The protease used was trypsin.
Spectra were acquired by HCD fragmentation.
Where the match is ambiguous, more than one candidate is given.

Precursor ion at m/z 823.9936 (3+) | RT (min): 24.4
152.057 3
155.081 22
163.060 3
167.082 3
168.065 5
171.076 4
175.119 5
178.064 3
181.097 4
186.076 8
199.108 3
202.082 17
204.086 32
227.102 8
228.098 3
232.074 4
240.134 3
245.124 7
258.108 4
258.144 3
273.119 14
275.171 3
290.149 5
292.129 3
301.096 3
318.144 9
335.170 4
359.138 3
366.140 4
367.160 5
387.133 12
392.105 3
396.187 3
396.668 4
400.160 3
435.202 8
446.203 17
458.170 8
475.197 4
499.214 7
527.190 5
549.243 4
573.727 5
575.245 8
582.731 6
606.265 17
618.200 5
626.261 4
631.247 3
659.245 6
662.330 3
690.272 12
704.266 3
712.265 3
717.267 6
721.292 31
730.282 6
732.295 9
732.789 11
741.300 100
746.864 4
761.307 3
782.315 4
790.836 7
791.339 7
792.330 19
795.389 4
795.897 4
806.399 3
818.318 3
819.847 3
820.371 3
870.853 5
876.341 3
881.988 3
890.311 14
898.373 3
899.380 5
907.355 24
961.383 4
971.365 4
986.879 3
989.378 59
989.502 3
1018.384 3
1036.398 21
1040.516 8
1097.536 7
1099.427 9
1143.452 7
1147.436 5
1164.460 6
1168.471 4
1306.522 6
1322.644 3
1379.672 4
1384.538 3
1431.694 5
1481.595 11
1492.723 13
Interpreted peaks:
* 275.171 = y2
* 435.202 = y3
* 549.243 = y4
* 606.265 = y5
* 721.292 = y6
* 792.330 = y7
* 396.668 = y7 2+
* 907.355 = y8
* 1036.398 = y9
* 1164.460 = y10
* 582.731 = y10 2+
* 1384.538 = y12
* 1481.595 = y13
* 741.300 = y13 2+
* 790.836 = y14 2+
* 870.853 = y15 2+
* 1099.427 = y19 2+
* 202.082 = b3
* 273.119 = b4
* 499.214 = b6
* 659.245 = b7
* 730.282 = b8
* 890.311 = b9
* 989.378 = b10
* 1143.452 = b12
* 1306.522 = b13
* 258.144 = y2-NH3
* 704.266 = y6-NH3
* 1018.384 = y9-H2O
* 1147.436 = y10-NH3
* 573.727 = y10-H2O 2+
* 732.295 = y13-H2O 2+
* 732.789 = y13-NH3 2+
* 782.315 = y14-NH3 2+
* 712.265 = b8-H2O
* 971.365 = b10-H2O
* 245.124 = a4
* 631.247 = a7
* 961.383 = a10
* 818.318 = parent-NH3 3+
* 155.081 = internal-PG
* 199.108 = internal-PE-CO
* 227.102 = internal-PE
* 232.074 = internal-C(+57.02)A
* 258.108 = internal-QE
* 292.129 = internal-YQ
* 318.144 = internal-PGY
* 387.133 = internal-PEC(+57.02)
* 392.105 = internal-C(+57.02)AC(+57.02)
* 446.203 = internal-PGYQ
* 458.170 = internal-APEC(+57.02)
* 575.245 = internal-PGYQE
* 618.200 = internal-PEC(+57.02)AC(+57.02)
* 690.272 = internal-PGYQED
* 717.267 = internal-PEC(+57.02)AC(+57.02)V
* 791.339 = y14 2+ iso1
Best candidate: SGGAPEC(+57.02)AC(+57.02)VPGYQEDAN(+0.98)GNC(+57.02)QK
Chance of being right: 99%
Elemental formula: C97H148N30O40S3
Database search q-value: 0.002
Residues whose order the peaks leave open: S1-G3, P5-E6, Q22-K23